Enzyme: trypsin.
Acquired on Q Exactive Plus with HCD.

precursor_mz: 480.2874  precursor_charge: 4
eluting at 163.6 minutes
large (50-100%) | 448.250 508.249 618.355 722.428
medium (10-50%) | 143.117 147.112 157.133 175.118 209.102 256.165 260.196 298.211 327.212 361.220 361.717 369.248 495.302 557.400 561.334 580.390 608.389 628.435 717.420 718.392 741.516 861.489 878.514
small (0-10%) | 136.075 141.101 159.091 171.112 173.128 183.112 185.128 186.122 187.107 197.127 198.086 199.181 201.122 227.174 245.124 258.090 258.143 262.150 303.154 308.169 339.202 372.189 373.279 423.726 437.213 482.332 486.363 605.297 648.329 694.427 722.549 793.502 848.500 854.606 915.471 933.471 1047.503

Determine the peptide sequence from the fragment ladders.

Precursor m/z 480.2874 at 4+ works out to 1917.120 Da neutral mass.

y ladder, read from the C-terminal end, beginning with water plus a proton (19.018):
y1 147.112: +128.094 = K
y2 260.196: +113.084 = L/I
y3 373.279: +113.083 = L/I
y4 486.363: +113.084 = L/I
y5 557.400: +71.037 = A
y6 628.435: +71.035 = A
y7 741.516: +113.081 = L/I
y8 854.606: +113.090 = L/I
Intact peptide (MH+) less the final y ion: 1063.52 = unidentified residues

The b-ion series, read from the N-terminus, with a start of 1.007 (one proton):
b2 209.102: +208.095 = a gap (could be A + H, in either order)
b3 308.169: +99.067 = V
b4 437.213: +129.044 = E
b5 508.249: +71.036 = A
b6 605.297: +97.048 = P
b7 718.392: +113.095 = L/I
b 933.471: +215.079 = a gap (could be N + T, or Q + S, in either order)

Across the two ladders, b 933.471 to the complement of y 854.606: 131.06 = M

Reading, N- to C-terminus: {208.095}VEAPL{215.079}MLLAALLLK (unresolved stretches are given as masses). Each L may be isoleucine.

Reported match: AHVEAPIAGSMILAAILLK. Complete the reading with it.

AH accounts for the 208.095 gap (calc. 208.096).
AGS accounts for the 215.079 gap (calc. 215.091).
Total: 1917.112 Da calculated, 1917.120 Da from the precursor.

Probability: 0.99
Peak labels: 147.112: y1 | 209.102: b2 | 256.165: int LAA | 260.196: y2 | 298.211: int ILA | 303.154: b6^2 | 308.169: b3 | 339.202: int PIAG | 369.248: int ILAA | 373.279: y3 | 423.726: b9^2 | 437.213: b4 | 486.363: y4 | 508.249: b5 | 557.400: y5 | 605.297: b6 | 628.435: y6 | 718.392: b7 | 741.516: y7 | 854.606: y8 | 915.471: b10-18 | 933.471: b10